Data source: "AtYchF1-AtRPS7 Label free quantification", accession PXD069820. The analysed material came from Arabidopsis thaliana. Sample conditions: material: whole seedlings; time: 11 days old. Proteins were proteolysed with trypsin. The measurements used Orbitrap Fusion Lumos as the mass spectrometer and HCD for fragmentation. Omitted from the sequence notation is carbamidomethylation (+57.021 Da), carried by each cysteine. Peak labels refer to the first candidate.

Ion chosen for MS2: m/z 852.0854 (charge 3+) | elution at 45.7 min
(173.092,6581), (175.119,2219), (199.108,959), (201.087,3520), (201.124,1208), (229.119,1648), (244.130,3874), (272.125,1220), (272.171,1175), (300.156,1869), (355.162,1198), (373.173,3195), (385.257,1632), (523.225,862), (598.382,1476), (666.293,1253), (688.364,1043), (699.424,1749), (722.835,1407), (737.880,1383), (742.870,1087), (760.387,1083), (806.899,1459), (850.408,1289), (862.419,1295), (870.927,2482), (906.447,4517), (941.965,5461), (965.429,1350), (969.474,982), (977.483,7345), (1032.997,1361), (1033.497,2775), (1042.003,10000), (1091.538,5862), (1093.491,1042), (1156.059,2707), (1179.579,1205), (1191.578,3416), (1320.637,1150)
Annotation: y1+ +R 175.119 | y3+ +PL 385.257 | y5+ +GR 598.382 | y12++ 742.870 | y13++ +Q 806.899 | y14++ +Q 870.927 | y15++ +A 906.447 | y16++ +A 941.965 | y17++ +A 977.483 | y18++ +E 1042.003 | y19++ +V 1091.538 | y20++ +E 1156.059 | y21++ +A 1191.578 | b2+ +TA 173.092 | b3+ +A 244.130 | b4+ +E 373.173 | y11-NH3+ 1320.637 | y14-NH3++ 862.419 | y18-H2O++ 1032.997 | y18-NH3++ 1033.497 | b4-H2O+ 355.162 | int AE 201.087 | int EV-CO 201.124 | int EV 229.119 | int AAE 272.125 | int AEV 300.156
Candidate sequences: {"TAAEVEAAAQQFNGYEFEGRPLR": "99%"}
Explained intensity: 83%
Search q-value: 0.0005
Precursor neutral mass: 2553.234 Da
Cleavage: one end was not made by the enzyme